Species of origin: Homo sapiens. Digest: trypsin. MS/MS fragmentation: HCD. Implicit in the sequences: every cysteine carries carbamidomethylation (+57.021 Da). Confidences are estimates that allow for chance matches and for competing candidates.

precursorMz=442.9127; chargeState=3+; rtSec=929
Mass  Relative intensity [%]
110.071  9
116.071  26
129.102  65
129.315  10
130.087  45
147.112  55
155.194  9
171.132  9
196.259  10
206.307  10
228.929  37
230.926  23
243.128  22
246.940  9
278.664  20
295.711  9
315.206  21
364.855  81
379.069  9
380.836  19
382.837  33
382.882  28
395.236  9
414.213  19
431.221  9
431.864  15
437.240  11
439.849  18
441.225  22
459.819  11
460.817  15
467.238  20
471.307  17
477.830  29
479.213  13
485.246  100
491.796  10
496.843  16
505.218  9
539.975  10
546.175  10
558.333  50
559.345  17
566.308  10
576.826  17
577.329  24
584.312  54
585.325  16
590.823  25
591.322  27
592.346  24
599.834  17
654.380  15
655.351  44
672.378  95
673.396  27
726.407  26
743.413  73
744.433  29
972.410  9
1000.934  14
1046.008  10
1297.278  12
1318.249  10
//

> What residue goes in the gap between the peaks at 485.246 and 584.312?
Subtraction gives 99.066, which matches the residue mass of valine (V) (99.068).

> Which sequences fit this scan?
[Acetyl]-TNRAVANSRPAK [99%]

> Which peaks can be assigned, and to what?
y1	147.112
y3	315.206
y4	471.307
y5	558.333
y6	672.378
y7	743.413
y11++	592.346
b3	414.213
b4	485.246
b4++	243.128
b5	584.312
b6	655.351
b11++	590.823
y1-H2O	129.102
y1-NH3	130.087
y6-H2O	654.380
b4-H2O	467.238
b5-H2O	566.308
a1	116.071
precursor-NH3+++	437.240
b11++ iso1	591.322

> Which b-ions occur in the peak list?
b3, b4, b5, b6 and b11.